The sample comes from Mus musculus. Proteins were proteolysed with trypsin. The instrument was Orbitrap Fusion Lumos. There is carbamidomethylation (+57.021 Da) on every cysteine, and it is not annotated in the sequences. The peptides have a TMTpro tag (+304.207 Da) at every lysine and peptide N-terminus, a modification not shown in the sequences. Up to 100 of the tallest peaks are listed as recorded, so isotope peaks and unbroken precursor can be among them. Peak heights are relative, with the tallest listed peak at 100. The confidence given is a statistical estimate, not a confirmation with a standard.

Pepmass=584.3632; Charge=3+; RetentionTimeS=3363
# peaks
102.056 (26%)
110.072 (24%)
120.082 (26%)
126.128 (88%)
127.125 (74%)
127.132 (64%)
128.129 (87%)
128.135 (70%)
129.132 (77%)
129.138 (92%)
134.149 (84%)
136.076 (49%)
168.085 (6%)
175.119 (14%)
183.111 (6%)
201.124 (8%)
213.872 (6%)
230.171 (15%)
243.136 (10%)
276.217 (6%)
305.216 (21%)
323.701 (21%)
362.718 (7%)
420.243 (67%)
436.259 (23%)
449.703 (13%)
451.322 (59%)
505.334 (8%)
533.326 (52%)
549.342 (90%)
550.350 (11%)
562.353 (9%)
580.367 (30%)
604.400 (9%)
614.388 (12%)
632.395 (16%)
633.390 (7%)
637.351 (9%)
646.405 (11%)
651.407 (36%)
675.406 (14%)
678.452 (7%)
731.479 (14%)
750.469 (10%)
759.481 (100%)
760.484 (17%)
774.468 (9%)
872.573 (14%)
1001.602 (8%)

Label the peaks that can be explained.
y1 at 451.322; y2 at 580.367; y3 at 651.407; y4 at 750.469; b1 at 436.259; b2 at 549.342; b3 at 646.405; b4 at 759.481; b5 at 872.573; b6 at 1001.602; y2-H2O at 562.353; y3-H2O at 633.390; internal LE at 243.136; Imm-E at 102.056; tag ion at 305.216; reporter at 126.128; reporter at 127.125; reporter at 127.132; reporter at 128.129; reporter at 128.135; reporter at 129.132; reporter at 129.138; reporter at 134.149; b2 isotope at 550.350; b4 isotope at 760.484

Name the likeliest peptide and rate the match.
MLPLLEVAEK
Conf.: high, 99%

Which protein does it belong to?
Olfactomedin-like protein 3 (Olfml3, Q8BK62), residues 62 to 71.